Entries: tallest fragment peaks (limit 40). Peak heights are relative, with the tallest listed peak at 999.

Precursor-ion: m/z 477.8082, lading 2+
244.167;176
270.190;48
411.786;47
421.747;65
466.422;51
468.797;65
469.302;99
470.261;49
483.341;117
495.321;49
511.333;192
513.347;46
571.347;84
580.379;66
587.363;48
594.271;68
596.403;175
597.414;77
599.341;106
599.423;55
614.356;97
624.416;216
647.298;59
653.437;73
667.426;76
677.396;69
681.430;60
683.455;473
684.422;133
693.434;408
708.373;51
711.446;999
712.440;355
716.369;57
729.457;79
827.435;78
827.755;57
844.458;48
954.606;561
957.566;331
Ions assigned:
y2	244.167
b2	270.190
prec-H2O++	468.797
a4	483.341
b4	511.333
b5	624.416
a6	683.455
b6-H2O	693.434
b6	711.446
prec	954.606
Candidate peptides: {"LRQLLSPK": "95%"}
Mods: none
Cleavages seen: 4 of 7
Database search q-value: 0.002
Source protein: Protein FAM83H (FAM83H, Q6ZRV2)
Residues: 969-976
Species: Homo sapiens
Residues the ladder does not order: L1-R2, Q3-L4, P7-K8

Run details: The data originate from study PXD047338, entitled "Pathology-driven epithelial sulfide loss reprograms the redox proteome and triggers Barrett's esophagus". In terms of species, the sample is from Homo sapiens. Digestion of the proteins employed trypsin. The mass spectrometer used for acquisition was timsTOF Pro 2.